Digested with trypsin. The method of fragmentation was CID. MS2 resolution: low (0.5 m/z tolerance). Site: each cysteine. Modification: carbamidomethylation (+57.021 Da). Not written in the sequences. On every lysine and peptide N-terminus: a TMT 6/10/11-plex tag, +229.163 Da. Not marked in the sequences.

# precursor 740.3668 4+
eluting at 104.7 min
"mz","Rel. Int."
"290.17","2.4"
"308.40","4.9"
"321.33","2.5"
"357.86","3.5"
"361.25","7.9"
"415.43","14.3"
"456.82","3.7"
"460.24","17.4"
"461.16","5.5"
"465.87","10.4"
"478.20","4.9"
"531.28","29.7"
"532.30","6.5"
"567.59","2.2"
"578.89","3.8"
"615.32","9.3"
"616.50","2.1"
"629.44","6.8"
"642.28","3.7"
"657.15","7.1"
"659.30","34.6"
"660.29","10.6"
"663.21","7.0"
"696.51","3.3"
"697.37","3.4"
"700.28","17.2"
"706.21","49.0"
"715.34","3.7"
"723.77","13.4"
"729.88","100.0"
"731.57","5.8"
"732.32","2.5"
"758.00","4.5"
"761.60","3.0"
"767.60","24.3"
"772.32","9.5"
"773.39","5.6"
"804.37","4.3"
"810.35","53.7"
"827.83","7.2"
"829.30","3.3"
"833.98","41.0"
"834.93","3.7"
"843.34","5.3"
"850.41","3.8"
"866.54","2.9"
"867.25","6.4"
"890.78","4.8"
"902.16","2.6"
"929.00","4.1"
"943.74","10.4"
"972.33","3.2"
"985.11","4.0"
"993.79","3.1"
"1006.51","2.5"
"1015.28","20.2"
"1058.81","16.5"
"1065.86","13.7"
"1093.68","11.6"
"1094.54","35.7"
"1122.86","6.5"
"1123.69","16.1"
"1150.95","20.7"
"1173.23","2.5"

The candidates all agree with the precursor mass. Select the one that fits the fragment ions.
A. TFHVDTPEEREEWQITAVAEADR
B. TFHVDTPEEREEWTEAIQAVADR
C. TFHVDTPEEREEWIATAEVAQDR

Answer: B, TFHVDTPEEREEWTEAIQAVADR.

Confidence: firm
Assignments:
- 290.17: y2
- 361.25: y3
- 415.43: b5(2+)
- 460.24: y4
- 461.16: y4 M+1
- 465.87: b6(2+)
- 478.20: b2
- 531.28: y5
- 532.30: y5 M+1
- 578.89: b8(2+)
- 615.32: b3
- 616.50: b3 M+1
- 642.28: y6-NH3
- 659.30: y6
- 660.29: y6 M+1
- 706.21: b15(3+)
- 729.88: b16(3+)
- 767.60: b17(3+)
- 772.32: y7
- 773.39: y7 M+1
- 810.35: b18(3+)
- 833.98: b19(3+)
- 850.41: b12(2+)
- 902.16: y15(2+)
- 943.74: b13(2+)
- 1015.28: y17(2+)
- 1058.81: b15(2+)
- 1065.86: y18(2+)
- 1150.95: b17(2+)